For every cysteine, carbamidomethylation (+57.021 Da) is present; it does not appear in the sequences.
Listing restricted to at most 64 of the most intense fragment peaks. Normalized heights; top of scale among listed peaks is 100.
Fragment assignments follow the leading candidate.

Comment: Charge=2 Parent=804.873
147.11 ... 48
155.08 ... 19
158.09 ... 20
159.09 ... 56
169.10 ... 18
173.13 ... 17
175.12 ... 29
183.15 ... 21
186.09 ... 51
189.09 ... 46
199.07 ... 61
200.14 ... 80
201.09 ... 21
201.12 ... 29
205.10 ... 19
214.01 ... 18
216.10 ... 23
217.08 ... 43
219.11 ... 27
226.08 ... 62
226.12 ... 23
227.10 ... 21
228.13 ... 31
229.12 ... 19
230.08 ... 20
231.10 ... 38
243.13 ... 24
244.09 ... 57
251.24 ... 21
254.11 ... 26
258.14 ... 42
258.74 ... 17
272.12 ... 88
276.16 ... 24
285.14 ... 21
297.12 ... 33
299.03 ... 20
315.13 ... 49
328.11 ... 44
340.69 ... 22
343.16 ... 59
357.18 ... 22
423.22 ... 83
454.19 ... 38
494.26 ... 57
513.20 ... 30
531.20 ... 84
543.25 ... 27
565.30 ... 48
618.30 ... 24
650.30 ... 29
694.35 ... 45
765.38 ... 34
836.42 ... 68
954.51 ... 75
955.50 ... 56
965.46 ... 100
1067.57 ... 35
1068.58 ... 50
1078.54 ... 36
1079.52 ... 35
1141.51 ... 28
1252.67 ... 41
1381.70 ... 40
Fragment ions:
y1 +K 147.11
y2 +E 276.16
y3 +F 423.22
y4 +A 494.26
y5 +A 565.30
y6 +E 694.35
y7 +A 765.38
y8 +A 836.42
y9 +E 965.46
y10 +I 1078.54
b2 +DT 217.08
b5 +ENA 531.20
y2-H2O 258.14
b2-H2O 199.07
b3-H2O 328.11
b5-H2O 513.20
a2 189.09
internal EAA-H2O 254.11
internal EAA 272.12
internal ENA-H2O 297.12
internal ENA 315.13
internal AAEA 343.16
Potential peptides: {"DTENAIEAAEAAFEK": "near certain"}
Chemical formula: C68H105N17O28; Calculated mass: 1607.7315 Da; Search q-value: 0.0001; Protein: Succinate-semialdehyde dehydrogenase (MMYC01_201785, A0A175WF97); Residues whose order the peaks leave open: D1-T2, E3-A5

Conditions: The sample originates from Madurella mycetomatis. Peptides were generated by digestion with trypsin. For these measurements the instrument was Q Exactive and fragmentation was done by HCD.